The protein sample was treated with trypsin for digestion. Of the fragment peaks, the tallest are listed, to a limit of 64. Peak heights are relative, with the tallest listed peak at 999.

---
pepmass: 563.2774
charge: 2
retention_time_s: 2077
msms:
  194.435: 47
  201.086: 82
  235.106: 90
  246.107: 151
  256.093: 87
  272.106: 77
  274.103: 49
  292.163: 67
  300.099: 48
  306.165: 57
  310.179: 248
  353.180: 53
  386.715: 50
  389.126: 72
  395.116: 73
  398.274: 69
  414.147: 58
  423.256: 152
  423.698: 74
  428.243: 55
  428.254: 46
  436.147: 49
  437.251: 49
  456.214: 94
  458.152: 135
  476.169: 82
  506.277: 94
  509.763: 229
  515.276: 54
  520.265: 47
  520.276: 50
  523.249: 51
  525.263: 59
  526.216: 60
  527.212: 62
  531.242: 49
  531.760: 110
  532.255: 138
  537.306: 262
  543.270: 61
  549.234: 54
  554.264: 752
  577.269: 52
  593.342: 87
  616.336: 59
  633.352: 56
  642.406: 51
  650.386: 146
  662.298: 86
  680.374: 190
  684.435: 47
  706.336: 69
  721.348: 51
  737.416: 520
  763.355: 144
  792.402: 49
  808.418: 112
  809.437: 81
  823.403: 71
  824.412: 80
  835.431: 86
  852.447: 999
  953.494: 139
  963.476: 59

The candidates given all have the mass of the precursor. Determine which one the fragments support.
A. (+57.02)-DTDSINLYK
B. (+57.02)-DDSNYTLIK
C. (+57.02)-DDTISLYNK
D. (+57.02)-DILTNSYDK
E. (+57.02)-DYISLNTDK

The peptide is (+57.02)-DTDSINLYK (A).

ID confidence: 0.90
Identified fragments: {"852.447": "y7", "554.264": "prec-H2O++", "737.416": "y6", "537.306": "y4", "310.179": "y2", "423.256": "y3", "246.107": "a2", "650.386": "y5", "953.494": "y8", "458.152": "b4-H2O", "256.093": "b2-H2O", "835.431": "y7-NH3", "476.169": "b4", "389.126": "b3", "633.352": "y5-NH3", "520.276": "y4-NH3", "274.103": "b2"}